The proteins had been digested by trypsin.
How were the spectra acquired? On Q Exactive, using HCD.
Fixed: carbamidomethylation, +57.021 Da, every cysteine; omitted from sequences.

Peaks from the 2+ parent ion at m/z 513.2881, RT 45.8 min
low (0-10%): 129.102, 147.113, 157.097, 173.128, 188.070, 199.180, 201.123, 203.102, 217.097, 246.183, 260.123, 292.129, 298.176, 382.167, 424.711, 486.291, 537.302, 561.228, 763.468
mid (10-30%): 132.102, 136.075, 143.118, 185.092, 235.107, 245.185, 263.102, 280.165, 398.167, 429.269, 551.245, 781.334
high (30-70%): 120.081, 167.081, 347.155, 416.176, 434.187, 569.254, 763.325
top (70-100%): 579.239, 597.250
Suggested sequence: FDLLYQVK, probability 0.60 / other, probability 0.40
Precursor neutral mass: 1024.562 Da
Peak assignments: 120.081: immonium F; 129.102: y1-18; 136.075: immonium Y; 147.113: y1; 235.107: a2; 246.183: y2; 263.102: b2; 537.302: y4; 763.468: y6